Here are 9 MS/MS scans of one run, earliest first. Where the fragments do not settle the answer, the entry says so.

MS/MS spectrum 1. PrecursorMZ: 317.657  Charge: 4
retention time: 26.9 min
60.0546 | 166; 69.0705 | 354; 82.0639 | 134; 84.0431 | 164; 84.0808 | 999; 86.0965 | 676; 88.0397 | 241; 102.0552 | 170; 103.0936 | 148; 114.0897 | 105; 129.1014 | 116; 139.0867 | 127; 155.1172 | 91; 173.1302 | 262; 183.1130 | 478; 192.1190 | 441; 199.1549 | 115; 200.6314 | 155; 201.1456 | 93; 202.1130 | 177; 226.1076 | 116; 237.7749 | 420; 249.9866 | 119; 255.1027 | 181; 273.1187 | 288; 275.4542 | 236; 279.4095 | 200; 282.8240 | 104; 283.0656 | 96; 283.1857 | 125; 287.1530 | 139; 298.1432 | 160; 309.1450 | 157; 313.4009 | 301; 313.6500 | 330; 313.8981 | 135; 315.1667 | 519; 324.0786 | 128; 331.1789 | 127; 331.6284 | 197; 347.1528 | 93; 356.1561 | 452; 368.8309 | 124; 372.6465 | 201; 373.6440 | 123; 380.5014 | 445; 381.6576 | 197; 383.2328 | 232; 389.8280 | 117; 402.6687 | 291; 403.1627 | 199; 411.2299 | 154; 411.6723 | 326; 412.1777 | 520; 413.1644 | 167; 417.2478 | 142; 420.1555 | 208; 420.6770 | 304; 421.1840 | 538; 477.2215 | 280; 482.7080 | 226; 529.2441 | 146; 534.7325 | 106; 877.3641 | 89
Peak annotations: no ion series assigned
Proposed sequence: unassigned

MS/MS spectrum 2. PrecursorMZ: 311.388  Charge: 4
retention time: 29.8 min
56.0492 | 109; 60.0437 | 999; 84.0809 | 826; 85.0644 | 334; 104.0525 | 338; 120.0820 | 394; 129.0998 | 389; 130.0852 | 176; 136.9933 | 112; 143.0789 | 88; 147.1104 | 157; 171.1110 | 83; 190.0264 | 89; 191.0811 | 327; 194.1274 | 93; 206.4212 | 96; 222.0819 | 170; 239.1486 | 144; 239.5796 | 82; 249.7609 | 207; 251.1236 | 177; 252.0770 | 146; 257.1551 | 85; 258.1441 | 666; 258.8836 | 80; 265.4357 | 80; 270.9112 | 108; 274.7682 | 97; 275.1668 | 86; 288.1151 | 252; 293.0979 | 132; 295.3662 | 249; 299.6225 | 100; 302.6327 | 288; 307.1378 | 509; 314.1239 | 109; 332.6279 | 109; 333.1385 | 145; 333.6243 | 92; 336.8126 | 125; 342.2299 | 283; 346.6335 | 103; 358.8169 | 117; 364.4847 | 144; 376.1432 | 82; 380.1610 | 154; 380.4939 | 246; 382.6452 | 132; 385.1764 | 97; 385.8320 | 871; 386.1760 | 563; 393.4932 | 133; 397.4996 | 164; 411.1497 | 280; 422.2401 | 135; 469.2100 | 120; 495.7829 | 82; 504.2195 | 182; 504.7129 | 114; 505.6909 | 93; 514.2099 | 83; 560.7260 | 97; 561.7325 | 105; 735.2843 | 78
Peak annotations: a1 60.0437; imm M 104.0525; y1-H2O 129.0998; y1-NH3 130.0852; y1 147.1104; a2 191.0811; y2-H2O 257.1551; y2-NH3 258.1441; y2 275.1668; y9^3+ 385.8320; b7^2+ 411.1497
Proposed sequence: SMHQGIEFQK and a potassium ion in place of a proton (+37.956 Da), position not fixed by the fragments, uncertain, 40%

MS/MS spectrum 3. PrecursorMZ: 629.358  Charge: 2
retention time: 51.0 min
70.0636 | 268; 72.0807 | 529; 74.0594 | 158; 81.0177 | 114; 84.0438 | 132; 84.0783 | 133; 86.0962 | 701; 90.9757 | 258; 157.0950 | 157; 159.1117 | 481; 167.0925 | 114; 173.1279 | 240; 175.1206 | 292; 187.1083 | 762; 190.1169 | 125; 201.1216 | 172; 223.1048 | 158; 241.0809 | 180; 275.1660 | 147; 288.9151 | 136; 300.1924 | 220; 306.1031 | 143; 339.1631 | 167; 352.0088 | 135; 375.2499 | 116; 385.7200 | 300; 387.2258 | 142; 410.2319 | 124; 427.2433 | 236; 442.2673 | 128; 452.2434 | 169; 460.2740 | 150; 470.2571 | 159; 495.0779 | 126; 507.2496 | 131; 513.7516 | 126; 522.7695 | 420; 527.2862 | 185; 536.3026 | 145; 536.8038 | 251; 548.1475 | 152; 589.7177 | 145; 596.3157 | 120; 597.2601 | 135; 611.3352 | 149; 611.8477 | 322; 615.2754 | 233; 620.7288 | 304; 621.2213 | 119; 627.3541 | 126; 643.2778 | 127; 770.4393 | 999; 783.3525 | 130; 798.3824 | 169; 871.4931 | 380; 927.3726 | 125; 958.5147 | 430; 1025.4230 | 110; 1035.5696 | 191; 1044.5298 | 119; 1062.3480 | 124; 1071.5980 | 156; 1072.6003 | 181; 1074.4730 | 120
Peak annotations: imm P 70.0636; imm V 72.0807; imm T 74.0594; imm E-H2O 84.0438; imm L/I 86.0962; a2 159.1117; IS-CO internal 173.1279; b2 187.1083; IS internal 201.1216; y3 275.1660; b3 300.1924; y8^2+ 385.7200; b4 387.2258; y9-H2O^2+ 427.2433; b5-H2O 470.2571; y11^2+ 536.3026; y8 770.4393; y9 871.4931; y10 958.5147; y11 1071.5980; y11 isotope 1072.6003
Proposed sequence: SVISTPAVEVAGK, uncertain, 55%

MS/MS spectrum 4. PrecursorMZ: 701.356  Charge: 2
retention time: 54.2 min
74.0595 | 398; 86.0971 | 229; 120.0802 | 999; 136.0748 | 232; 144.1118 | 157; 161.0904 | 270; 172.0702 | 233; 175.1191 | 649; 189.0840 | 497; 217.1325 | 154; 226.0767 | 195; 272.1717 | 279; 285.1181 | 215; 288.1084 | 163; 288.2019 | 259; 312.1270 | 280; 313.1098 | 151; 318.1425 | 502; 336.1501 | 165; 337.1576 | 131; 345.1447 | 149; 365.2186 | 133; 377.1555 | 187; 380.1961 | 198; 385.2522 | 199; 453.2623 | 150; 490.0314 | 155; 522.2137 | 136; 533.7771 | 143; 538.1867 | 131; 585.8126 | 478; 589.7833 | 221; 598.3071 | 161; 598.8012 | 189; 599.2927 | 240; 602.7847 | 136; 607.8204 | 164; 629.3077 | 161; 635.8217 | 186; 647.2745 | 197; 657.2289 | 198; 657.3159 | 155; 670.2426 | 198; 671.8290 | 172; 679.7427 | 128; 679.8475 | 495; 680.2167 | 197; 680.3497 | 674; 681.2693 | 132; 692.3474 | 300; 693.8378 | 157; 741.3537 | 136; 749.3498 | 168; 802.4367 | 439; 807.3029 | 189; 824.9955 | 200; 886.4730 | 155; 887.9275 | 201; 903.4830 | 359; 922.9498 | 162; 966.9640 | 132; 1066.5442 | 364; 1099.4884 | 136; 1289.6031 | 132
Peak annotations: a1 74.0595; imm L/I 86.0971; imm F 120.0802; imm Y 136.0748; a2 161.0904; y1 175.1191; b2 189.0840; y2 288.2019; b3-H2O 318.1425; b3 336.1501; y8^2+ 533.7771; y9-H2O^2+ 598.3071; y9-NH3^2+ 598.8012; prec-H2O^2+ 692.3474; y6 802.4367; y7 903.4830; y8 1066.5442
Proposed sequence: TSFYTDK[Carbamyl]EVIR, probable, 90%

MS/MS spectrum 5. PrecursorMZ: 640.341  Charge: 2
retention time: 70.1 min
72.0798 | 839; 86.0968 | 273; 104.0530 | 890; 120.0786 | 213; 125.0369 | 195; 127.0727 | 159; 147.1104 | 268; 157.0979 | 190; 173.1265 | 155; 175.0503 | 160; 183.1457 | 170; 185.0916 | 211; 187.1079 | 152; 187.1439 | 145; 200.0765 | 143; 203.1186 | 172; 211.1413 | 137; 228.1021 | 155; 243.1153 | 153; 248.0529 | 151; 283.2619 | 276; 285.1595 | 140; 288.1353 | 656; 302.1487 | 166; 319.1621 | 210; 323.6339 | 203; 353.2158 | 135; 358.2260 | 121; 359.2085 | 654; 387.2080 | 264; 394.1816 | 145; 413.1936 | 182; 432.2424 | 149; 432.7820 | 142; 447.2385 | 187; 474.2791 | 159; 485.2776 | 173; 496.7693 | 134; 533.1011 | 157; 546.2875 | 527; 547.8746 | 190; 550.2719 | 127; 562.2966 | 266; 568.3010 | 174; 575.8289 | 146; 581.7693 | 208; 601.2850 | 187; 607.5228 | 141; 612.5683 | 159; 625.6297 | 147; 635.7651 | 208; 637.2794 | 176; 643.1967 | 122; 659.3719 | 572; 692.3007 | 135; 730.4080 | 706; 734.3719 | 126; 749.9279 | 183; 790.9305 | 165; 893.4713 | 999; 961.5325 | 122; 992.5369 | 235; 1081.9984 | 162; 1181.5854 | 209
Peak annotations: imm V 72.0798; imm L/I 86.0968; imm M 104.0530; y1 147.1104; b2 157.0979; b3 288.1353; y3 319.1621; a4 359.2085; b4 387.2080; MVY internal 394.1816; y4 432.2424; y9^2+ 447.2385; y10^2+ 496.7693; y6 546.2875; b5 550.2719; y11^2+ 562.2966; y7 659.3719; y8 730.4080; y9 893.4713; b10 961.5325; y10 992.5369
Proposed sequence: VGMVYALGGLGDK, secure, 99%
Peptide ends: one end was not made by the enzyme

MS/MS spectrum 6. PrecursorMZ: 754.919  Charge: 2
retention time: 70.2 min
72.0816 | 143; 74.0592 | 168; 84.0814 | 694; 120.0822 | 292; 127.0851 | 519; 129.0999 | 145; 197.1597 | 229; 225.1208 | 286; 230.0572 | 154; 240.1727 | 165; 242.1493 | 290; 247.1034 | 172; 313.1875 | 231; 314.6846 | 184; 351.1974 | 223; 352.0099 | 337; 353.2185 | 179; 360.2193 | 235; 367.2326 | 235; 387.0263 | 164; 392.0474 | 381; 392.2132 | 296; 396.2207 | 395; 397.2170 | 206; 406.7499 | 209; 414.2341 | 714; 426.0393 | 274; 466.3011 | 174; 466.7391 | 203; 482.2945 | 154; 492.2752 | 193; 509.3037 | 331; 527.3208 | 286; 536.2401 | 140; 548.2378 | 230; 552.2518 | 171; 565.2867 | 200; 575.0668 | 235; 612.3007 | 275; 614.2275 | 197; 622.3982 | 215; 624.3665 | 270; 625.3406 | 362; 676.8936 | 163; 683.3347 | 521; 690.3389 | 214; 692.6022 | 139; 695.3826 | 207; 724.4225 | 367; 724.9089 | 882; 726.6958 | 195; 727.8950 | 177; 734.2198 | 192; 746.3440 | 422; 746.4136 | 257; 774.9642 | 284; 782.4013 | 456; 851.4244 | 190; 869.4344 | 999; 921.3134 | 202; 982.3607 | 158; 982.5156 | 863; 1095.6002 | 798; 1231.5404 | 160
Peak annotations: imm V 72.0816; imm T 74.0592; imm K-NH3 84.0814; b2-H2O 225.1208; y4 392.2132; b3-H2O 396.2207; b3 414.2341; b4-H2O 509.3037; b4 527.3208; y6 612.3007; b5-H2O 622.3982; y12-NH3^2+ 625.3406; y7 683.3347; prec-NH3^2+ 746.4136; y8 782.4013; y9-H2O 851.4244; y9 869.4344; y10 982.5156; y11 1095.6002
Proposed sequence: ELK[Carbamyl]IISVAGYSGTK, probable, 90%

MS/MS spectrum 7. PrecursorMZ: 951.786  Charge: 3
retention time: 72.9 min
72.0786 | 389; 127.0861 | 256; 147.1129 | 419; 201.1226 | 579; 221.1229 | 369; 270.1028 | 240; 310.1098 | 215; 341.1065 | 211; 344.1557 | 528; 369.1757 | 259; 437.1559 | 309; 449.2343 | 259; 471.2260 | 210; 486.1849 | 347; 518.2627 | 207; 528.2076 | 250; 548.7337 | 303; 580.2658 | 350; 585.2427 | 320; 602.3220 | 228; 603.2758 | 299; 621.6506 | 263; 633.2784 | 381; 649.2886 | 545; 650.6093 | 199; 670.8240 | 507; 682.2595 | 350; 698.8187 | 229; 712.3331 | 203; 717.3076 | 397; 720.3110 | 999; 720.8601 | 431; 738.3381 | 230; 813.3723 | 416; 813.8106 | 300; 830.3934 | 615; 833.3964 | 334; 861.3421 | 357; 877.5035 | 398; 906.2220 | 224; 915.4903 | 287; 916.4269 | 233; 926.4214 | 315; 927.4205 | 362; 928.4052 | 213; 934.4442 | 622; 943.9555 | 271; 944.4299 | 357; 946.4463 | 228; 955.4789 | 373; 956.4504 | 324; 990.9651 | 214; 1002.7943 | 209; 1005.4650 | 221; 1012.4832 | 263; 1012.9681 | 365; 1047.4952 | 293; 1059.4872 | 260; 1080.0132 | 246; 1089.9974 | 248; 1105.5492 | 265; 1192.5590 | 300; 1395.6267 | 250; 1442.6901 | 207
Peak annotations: imm V 72.0786; b2 201.1226; b4-H2O 369.1757; y4 518.2627; b6-H2O 585.2427; y5 633.2784; y12-NH3^2+ 712.3331; b7 717.3076; y6 720.3110; y12^2+ 720.8601; b8-NH3 813.3723; b8 830.3934; y7 833.3964; y8-H2O 916.4269; b9-H2O 926.4214; b9-NH3 927.4205; y8 934.4442; b9 944.4299; y17-H2O^2+ 946.4463; y17^2+ 955.4789; y18^2+ 1012.4832; y9 1105.5492; y10 1192.5590; b14-H2O 1395.6267
Proposed sequence: TVDASENINPGDTVTFSK[Carbamyl]TISDEDVR, uncertain, 40%

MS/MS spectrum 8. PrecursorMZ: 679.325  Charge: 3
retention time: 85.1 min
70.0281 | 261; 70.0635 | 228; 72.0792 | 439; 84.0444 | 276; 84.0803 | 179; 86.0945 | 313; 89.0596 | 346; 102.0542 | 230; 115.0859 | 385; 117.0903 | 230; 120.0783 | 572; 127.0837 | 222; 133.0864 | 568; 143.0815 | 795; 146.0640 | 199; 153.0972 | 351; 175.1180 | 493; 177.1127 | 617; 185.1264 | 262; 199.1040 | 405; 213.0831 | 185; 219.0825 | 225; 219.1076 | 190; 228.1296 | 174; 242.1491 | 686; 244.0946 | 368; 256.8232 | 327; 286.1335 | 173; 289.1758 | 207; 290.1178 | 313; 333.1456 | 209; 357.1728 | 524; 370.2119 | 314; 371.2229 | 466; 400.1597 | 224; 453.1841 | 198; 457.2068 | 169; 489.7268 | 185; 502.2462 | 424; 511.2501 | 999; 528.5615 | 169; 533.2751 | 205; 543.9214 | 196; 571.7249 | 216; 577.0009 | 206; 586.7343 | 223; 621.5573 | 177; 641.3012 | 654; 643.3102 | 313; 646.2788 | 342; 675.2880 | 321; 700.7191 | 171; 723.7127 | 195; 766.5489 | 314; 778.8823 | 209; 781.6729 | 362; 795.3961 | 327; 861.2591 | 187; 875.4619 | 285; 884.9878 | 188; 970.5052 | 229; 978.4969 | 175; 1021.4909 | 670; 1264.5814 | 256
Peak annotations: imm P 70.0635; imm V 72.0792; imm E-H2O 84.0444; imm L/I 86.0945; imm E 102.0542; a1 115.0859; b1 143.0815; y1 175.1180; b2 242.1491; GAD internal 244.0946; MSA internal 290.1178; b3 370.2119; y9-H2O^2+ 502.2462; y9^2+ 511.2501; b6-H2O 641.3012; y7 795.3961; y9 1021.4909; y12 1264.5814
Proposed sequence: [Carbamyl]-VVQMSALGADPEGDTAYIR, uncertain, 40%

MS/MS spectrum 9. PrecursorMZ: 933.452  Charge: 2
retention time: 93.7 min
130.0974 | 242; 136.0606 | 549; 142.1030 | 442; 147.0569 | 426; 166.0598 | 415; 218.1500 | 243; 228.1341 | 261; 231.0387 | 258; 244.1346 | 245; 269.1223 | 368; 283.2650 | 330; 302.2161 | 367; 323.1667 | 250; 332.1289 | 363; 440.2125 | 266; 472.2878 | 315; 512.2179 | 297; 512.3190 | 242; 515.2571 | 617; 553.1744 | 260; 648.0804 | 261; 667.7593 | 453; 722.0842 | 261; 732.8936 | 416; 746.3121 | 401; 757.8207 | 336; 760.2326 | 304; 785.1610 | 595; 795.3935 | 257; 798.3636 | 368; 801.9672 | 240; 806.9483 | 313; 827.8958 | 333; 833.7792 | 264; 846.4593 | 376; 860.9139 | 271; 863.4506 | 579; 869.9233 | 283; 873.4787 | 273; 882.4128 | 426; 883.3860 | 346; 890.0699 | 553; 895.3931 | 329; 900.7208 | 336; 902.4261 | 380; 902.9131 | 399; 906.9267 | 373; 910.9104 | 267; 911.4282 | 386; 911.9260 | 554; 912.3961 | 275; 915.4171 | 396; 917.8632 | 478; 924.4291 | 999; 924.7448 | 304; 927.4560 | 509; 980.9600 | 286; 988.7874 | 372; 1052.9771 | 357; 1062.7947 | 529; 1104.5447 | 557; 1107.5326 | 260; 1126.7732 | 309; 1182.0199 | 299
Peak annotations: y2 218.1500; b3 269.1223; b5 515.2571; y15^2+ 827.8958; y8 863.4506; prec-H2O^2+ 924.4291; y10 1107.5326
Proposed sequence: NPGVFLMDEPLANLDAK plus a sodium ion in place of a proton (+21.982 Da), site not determined, outside chance, 30%

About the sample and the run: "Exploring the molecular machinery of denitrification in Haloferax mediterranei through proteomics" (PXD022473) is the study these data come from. The sample was sourced from Haloferax mediterranei ATCC 33500. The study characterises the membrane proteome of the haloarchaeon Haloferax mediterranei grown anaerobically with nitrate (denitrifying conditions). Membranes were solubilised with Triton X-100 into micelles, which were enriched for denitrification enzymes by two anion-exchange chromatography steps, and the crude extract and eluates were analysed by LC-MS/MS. The sample was digested using trypsin. Fragmentation was done with CID.